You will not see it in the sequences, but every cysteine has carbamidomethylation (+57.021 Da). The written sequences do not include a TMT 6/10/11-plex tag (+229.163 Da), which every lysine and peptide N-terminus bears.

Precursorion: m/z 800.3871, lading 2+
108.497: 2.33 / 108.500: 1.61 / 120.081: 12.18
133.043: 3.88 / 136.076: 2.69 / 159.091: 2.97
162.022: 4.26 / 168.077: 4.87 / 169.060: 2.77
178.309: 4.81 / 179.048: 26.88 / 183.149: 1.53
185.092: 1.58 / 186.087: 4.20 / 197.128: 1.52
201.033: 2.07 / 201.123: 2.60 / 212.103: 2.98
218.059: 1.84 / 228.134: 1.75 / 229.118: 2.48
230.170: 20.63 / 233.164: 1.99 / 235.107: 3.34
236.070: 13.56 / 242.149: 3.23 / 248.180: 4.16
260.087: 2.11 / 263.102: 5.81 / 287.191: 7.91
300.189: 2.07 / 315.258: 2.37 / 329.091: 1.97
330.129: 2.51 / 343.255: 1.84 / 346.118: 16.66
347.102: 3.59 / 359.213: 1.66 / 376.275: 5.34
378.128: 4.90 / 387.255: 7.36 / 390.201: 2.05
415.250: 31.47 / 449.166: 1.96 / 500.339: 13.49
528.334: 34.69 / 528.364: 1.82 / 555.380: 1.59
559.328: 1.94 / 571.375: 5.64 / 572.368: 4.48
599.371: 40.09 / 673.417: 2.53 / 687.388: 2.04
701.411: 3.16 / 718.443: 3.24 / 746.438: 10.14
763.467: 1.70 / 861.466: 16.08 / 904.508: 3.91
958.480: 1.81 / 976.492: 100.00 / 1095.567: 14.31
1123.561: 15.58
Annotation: 179.048 is y1 +C | 236.070 is y2 +G | 287.191 is b1 +G | 415.250 is b2 +Q | 528.334 is b3 +I | 599.371 is b4 +A | 746.438 is b5 +F | 861.466 is b6 +D | 976.492 is b7 +D | 1123.561 is b8 +F | 218.059 is y2-H2O | 346.118 is y3-H2O | 347.102 is y3-NH3 | 958.480 is b7-H2O | 387.255 is a2 | 500.339 is a3 | 571.375 is a4 | 718.443 is a5 | 1095.567 is a8 | 186.087 is int(QG) | 235.107 is int(FD-CO) | 242.149 is int(QI) | 263.102 is int(FD) | 378.128 is int(FDD) | 449.166 is int(AFDD) | 120.081 is Imm-F | 133.043 is Imm-C(cam) | 230.170 is whole tag
Possible identities:
1) GQIAFDDFIQGC | very strong
Mods: only the fixed ones
Intensity explained: 82%
Backbone bonds with an ion: 10 of 11
Protein match: Programmed cell death protein 6 (Pdcd6, P12815)
Position in protein: 144-155
Precursor neutral mass: 1598.760 Da
Order taken from the database: I9-Q10

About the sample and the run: Taxon: Mus musculus. Jejunal tissue lysed by bead-beating, trypsin digested, TMT 6-plex labelled, C18 nanoLC 120 min gradient, Orbitrap Fusion Lumos with MS2 and MS3 (SPS) acquisition. Experimental condition: material: jejunal tissue. The enzyme used for digestion was trypsin. Instrument: Orbitrap Fusion Lumos (fragmentation by HCD).